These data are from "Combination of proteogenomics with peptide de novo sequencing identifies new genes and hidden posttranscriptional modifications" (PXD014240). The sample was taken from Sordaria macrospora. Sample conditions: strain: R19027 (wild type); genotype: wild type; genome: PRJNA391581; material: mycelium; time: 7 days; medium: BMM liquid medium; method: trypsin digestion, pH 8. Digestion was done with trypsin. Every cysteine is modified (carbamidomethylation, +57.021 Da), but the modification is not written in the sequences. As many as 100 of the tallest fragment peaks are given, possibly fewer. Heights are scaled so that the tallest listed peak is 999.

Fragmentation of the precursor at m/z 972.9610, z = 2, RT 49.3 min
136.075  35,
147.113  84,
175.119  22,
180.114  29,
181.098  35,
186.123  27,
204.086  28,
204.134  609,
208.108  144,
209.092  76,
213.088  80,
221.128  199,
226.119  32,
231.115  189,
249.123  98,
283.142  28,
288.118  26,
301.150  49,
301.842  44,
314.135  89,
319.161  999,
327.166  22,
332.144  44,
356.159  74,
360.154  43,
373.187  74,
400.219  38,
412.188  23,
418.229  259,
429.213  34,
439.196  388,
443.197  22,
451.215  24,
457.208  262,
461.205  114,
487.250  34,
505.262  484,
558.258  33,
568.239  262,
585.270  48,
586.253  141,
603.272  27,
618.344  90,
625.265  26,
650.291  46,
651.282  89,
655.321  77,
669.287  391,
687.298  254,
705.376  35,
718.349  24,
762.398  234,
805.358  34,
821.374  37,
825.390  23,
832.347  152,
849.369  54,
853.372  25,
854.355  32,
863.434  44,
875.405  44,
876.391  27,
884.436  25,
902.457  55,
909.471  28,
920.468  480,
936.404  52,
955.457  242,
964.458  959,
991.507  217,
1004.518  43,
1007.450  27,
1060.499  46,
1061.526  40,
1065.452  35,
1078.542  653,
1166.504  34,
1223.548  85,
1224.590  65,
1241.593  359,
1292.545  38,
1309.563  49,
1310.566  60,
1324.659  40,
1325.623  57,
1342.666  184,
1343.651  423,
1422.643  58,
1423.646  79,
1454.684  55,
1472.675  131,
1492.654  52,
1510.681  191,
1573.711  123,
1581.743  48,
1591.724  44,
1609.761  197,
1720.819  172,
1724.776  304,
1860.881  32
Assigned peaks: 319.161 = y3, 964.458 = parent-NH3++, 1078.542 = y12, 204.134 = y2, 505.262 = y5, 920.468 = y10, 1241.593 = y13, 1724.776 = b17-NH3, 457.208 = b4-NH3, 418.229 = y4, 687.298 = b6-NH3, 762.398 = y8, 991.507 = y11, 221.128 = int. FT-CO, 1510.681 = b15-NH3, 208.108 = b2-H2O, 586.253 = b5-NH3, 249.123 = int. FT, 618.344 = y6, 314.135 = int. TET-H2O, 147.113 = y1, 1423.646 = b14-NH3, 209.092 = b2-NH3, 373.187 = b3, 356.159 = b3-NH3, 1310.566 = b13-NH3, 1422.643 = b14-H2O, 1325.623 = y14-NH3, 902.457 = y10-H2O, 849.369 = b7-H2O, 936.404 = b8-H2O, 1309.563 = b13-H2O, 301.150 = y3-H2O, 585.270 = b5-H2O, 332.144 = int. TET, 400.219 = y4-H2O, 136.075 = Imm-Y, 1065.452 = b10-NH3, 705.376 = y7, 1166.504 = b11-NH3, 487.250 = y5-H2O, 226.119 = b2, 1007.450 = b9-H2O, 186.123 = y2-H2O, 603.272 = b5
Peptide call: QPFTETYSAGTGSLSVN(deam)GK - 0.99
PTMs: deamidation on N17
Chemical formula: C84H129N21O32
Calculated monoisotopic mass: 1943.9113 Da
Precursor error: -2.0 ppm
Cleavages seen: 15 of 18
Taxon: Sordaria macrospora
Measured neutral mass: 1943.907 Da
Order not shown by the fragments: Q1-P2, T4-E5, G10-T11